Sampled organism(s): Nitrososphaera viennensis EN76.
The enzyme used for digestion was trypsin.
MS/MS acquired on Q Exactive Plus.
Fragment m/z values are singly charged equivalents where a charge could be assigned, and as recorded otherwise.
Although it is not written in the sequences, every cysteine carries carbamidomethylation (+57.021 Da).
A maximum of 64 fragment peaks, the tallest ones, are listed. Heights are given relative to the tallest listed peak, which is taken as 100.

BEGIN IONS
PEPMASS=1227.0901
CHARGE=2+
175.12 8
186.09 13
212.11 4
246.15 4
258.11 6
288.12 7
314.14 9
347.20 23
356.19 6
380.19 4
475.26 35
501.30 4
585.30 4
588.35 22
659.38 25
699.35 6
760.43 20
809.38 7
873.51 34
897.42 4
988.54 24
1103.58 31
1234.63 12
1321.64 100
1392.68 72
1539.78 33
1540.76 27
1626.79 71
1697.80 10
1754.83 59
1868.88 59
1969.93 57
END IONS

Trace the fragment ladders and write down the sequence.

The precursor ion at m/z 1227.0901 carries charge 2+, so its neutral mass is 2452.166 Da.

Take water plus a proton (19.018) as the start and read the y series from the C-terminus:
y1 175.12: +156.10 = R
y2 246.15: +71.03 = A
y3 347.20: +101.05 = T
y4 475.26: +128.06 = Q
y5 588.35: +113.09 = L/I
y6 659.38: +71.03 = A
y7 760.43: +101.05 = T
y8 873.51: +113.08 = L/I
y9 988.54: +115.03 = D
y10 1103.58: +115.04 = D
y11 1234.63: +131.05 = M
y12 1321.64: +87.01 = S
y13 1392.68: +71.04 = A
y15 1626.79: +234.11 = a gap that may be A + Y, or F + S, or H + P (this step gives no order)
y ion 1754.83: +128.04 = a gap that may be Q, or A + G (this step gives no order)
y ion 1868.88: +114.05 = N
y ion 1969.93: +101.05 = T
Difference between MH+ and the last y ion: 483.24 = a gap of unknown composition

Series: b; read from: N-terminus; start: a proton (1.007):
b ion 356.19: +355.18 = a gap of unknown composition
b ion 585.30: +229.11 = a gap that may be Q + T (this step gives no order)
b ion 699.35: +114.05 = N

Across the two ladders, b 356.19 to the complement of y 1969.93: 128.06 = Q

From these steps alone: (355.18 Da)QTN(128.04 Da)(234.11 Da)ASMDDLTALQTAR. Each L may be isoleucine.

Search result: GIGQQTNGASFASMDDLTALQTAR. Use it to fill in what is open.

355.18: GIGQ, 355.186 by calculation
128.04: GA, 128.059 by calculation
234.11: SF, 234.100 by calculation
Its calculated mass is 2452.165 Da, and the precursor gives 2452.166.

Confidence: very strong, 99%
Ion assignments: 175.12 y1+, 186.09 int(GQ), 246.15 y2+, 314.14 int(GQQ), 347.20 y3+, 356.19 b4+, 475.26 y4+, 585.30 b6+, 588.35 y5+, 659.38 y6+, 699.35 b7+, 760.43 y7+, 809.38 b9-H2O+, 873.51 y8+, 897.42 b10-NH3+, 988.54 y9+, 1103.58 y10+, 1234.63 y11+, 1321.64 y12+, 1392.68 y13+, 1539.78 y14+, 1626.79 y15+, 1697.80 y16+, 1754.83 y17+, 1868.88 y18+, 1969.93 y19+